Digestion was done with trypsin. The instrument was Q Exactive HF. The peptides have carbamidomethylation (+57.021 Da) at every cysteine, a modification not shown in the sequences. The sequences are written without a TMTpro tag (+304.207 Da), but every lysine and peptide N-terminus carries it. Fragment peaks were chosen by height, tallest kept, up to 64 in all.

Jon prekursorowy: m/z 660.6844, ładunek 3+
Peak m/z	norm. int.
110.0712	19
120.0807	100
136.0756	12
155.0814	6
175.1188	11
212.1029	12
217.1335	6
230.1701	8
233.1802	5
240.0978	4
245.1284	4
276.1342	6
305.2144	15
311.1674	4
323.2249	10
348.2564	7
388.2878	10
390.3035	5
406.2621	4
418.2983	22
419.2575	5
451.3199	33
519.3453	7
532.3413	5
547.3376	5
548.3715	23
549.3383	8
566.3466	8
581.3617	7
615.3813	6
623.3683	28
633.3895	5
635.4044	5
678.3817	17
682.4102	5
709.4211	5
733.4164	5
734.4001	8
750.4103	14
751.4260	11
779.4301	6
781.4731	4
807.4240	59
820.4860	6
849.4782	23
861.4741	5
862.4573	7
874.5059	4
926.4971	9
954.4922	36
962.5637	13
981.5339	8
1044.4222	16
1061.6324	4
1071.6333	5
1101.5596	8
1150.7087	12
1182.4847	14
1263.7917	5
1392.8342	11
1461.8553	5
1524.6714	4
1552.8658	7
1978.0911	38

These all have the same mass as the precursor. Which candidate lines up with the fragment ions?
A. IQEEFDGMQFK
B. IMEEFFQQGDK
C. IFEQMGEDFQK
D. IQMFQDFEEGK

B (IMEEFFQQGDK). b and y ions matched in the spectrum: 2 for A, 10 for B, 2 for C and 2 for D.

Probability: 0.99
Ions assigned: 120.0807 is immonium F; 276.1342 is internal-FQ; 305.2144 is intact tag; 390.3035 is a1; 418.2983 is b1; 451.3199 is y1; 549.3383 is b2; 566.3466 is y2; 623.3683 is y3; 678.3817 is b3; 733.4164 is y4-H2O; 734.4001 is y4-NH3; 751.4260 is y4; 779.4301 is a4; 807.4240 is b4; 861.4741 is y5-H2O; 862.4573 is y5-NH3; 926.4971 is a5; 954.4922 is b5; 1101.5596 is b6